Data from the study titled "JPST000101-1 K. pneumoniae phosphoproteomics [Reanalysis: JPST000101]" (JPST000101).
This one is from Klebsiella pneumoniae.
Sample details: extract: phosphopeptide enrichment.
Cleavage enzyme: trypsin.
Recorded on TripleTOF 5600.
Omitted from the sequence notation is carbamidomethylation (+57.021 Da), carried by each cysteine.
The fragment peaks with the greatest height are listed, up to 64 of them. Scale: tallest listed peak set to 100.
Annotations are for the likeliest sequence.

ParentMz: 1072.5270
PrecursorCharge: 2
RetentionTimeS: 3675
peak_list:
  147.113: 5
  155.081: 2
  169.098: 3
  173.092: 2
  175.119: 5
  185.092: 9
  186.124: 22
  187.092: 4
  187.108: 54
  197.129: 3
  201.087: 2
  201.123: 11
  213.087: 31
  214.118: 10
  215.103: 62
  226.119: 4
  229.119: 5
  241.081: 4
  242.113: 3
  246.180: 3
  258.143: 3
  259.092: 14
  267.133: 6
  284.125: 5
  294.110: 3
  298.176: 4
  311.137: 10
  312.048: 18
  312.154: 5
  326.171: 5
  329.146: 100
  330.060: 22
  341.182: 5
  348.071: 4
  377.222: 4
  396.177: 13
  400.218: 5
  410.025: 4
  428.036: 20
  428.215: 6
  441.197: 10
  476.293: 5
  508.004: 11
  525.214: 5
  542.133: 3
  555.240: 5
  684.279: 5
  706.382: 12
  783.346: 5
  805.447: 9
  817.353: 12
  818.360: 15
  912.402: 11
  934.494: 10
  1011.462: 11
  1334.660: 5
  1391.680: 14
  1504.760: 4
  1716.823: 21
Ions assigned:
mz,ion
147.113,y1
246.180,y2
377.222,y3
476.293,y4
706.382,y6
805.447,y7
934.494,y8
1334.660,y12
1391.680,y13
1504.760,y14
215.103,b2
329.146,b3
428.215,b4
311.137,b3-H2O
187.108,a2
400.218,a4
185.092,internal-PD-CO
186.124,internal-VN-CO
197.129,internal-VP
201.123,internal-VT
213.087,internal-PD
214.118,internal-VN
229.119,internal-DI
312.154,internal-VPD
326.171,internal-PDI
555.240,internal-PDIGGD
Best candidate: DVNVPDIGGDEVEVTEVMVK
Confidence: 99%
Elemental formula: C91H150N22O35S
Precursor mass error: +1.9 ppm
Backbone bonds with an ion: 13 of 19
Observed mass: 2143.039 Da